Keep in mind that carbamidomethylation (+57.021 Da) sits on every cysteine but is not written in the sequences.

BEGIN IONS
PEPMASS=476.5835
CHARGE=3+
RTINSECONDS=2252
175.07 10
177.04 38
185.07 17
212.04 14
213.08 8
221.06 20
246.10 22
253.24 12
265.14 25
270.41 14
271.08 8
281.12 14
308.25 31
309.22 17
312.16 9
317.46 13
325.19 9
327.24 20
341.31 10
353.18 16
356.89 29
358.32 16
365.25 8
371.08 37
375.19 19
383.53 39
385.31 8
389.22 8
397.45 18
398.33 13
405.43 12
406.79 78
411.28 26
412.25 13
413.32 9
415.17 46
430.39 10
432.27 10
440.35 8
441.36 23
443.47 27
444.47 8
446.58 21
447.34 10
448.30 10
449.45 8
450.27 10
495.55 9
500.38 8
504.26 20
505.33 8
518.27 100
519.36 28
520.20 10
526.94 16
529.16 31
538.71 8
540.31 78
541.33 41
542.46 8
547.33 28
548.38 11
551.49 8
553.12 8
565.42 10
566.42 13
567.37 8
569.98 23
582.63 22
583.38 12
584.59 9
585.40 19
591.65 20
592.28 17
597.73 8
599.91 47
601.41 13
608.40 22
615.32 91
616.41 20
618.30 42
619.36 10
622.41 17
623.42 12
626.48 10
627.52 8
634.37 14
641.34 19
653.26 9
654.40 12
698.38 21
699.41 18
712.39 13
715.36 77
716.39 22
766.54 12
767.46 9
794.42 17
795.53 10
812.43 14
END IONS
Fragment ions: 175.07 (y1), 246.10 (y2), 375.19 (y3), 504.26 (y4), 618.30 (y5), 715.36 (y6), 358.32 (y6 2+), 812.43 (y7), 406.79 (y7 2+), 529.16 (y9 2+), 371.08 (b3), 518.27 (b4), 615.32 (b5), 308.25 (b5 2+), 712.39 (b6), 356.89 (b6 2+), 405.43 (b7 2+), 526.94 (b9 2+), 353.18 (b3-H2O), 505.33 (y4 13C), 519.36 (b4 13C), 616.41 (b5 13C), 619.36 (y5 13C), 716.39 (y6 13C)
ID: KIEFPPPNEEAR via the M+1 peak
Reliability: 90%
Other contenders: EFGGVGAPPSPGVTR, probability 5%
The evidence is split between these peptides.
Modified residues: none | Elemental formula: C64H99N17O20 | Theoretical neutral mass: 1425.7252 Da | Matched intensity: 38% | Backbone bonds with an ion: 9 of 11 | Order taken from the database: K1-E3

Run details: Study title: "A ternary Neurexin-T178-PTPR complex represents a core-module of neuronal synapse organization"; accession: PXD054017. The study's record names Mus musculus and Rattus norvegicus. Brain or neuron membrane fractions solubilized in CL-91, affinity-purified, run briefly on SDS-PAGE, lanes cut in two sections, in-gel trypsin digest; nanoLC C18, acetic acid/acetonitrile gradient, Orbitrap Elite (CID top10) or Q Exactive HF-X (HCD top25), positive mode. Conditions of this sample: material: brain membrane fraction; treatment: affinity purification with anti-NRX1-3; method: Orbitrap Elite, CID top10. The protease used was trypsin. Fragmentation method: CID. Fragment m/z values are accurate only to about 0.5.